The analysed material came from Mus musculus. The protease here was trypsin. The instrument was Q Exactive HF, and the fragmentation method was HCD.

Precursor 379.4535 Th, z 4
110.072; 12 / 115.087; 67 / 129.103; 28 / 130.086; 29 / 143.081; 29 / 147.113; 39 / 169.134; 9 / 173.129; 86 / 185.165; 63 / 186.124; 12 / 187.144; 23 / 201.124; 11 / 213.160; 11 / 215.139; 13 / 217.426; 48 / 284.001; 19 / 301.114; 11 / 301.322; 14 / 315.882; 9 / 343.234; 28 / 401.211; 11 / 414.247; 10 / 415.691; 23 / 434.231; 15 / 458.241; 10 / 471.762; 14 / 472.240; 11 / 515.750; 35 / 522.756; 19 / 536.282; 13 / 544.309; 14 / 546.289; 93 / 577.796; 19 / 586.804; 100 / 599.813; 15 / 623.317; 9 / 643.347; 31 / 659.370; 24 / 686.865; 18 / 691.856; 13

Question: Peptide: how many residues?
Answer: The peptide has 14 residues.

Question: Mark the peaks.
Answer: a2+ at 115.087, y1-H2O+ at 129.103, y1-NH3+ at 130.086, b2+ at 143.081, y1+ at 147.113, y3+ at 343.234, y7++ at 414.247, y12+++ at 458.241, y8++ at 471.762, y9++ at 536.282, y10-H2O++ at 577.796, y10++ at 586.804, y11++ at 643.347, y12++ at 686.865

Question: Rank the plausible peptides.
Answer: AASLTEDRGRDPVK (99%)

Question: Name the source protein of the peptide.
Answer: Eukaryotic translation initiation factor 4 gamma 1 (Eif4g1, Q6NZJ6), residues 1209 to 1222.